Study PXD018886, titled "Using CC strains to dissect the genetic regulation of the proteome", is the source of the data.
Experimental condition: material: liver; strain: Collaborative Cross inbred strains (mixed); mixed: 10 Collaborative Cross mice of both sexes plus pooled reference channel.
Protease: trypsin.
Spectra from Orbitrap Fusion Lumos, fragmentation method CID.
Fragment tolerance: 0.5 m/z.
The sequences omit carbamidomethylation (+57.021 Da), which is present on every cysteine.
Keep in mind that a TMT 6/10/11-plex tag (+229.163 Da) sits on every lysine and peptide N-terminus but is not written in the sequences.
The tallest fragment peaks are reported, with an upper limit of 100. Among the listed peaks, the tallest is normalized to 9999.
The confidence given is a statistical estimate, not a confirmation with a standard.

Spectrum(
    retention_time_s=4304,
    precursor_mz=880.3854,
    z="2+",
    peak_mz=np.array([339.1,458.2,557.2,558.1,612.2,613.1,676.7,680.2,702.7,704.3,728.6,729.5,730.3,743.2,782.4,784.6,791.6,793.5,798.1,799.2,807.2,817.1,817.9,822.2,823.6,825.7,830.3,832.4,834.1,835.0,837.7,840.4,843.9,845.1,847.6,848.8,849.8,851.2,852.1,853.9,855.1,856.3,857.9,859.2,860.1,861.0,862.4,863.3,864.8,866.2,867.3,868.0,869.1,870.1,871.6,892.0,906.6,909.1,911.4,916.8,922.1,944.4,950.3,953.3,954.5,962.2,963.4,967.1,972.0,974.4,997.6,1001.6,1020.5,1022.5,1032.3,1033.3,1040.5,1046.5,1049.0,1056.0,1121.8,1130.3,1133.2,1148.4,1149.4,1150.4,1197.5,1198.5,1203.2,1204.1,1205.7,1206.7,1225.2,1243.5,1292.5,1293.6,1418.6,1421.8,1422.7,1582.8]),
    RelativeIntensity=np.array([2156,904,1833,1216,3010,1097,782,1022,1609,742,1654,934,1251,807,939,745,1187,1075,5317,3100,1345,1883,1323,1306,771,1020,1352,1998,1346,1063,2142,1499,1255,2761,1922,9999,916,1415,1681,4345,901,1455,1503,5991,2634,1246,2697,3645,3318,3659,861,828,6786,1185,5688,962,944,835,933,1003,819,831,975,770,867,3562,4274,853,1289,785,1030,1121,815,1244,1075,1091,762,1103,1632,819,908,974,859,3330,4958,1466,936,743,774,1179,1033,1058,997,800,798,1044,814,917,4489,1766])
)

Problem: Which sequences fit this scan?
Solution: LDVGNFSWGSECC
Match probability: 99%

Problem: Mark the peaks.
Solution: 339.1 y2, 458.2 b2, 557.2 b3, 612.2 y5, 613.1 y5 M+1, 798.1 y6, 799.2 y6 M+1, 871.6 precursor-H2O^2, 944.4 b7-H2O, 962.2 b7, 1032.3 y8, 1148.4 b8, 1203.2 y10, 1292.5 b10

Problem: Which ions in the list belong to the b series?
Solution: b2, b3, b7, b8 and b10.

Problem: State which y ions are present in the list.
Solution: y2, y5, y6, y8 and y10.

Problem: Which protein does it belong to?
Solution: Small ribosomal subunit protein eS8 (Rps8, P62242), residues 60 to 72.

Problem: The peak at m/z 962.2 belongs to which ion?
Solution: The peak at m/z 962.2 comes from b7, that is, the first 7 residues (LDVGNFS), charge 1+.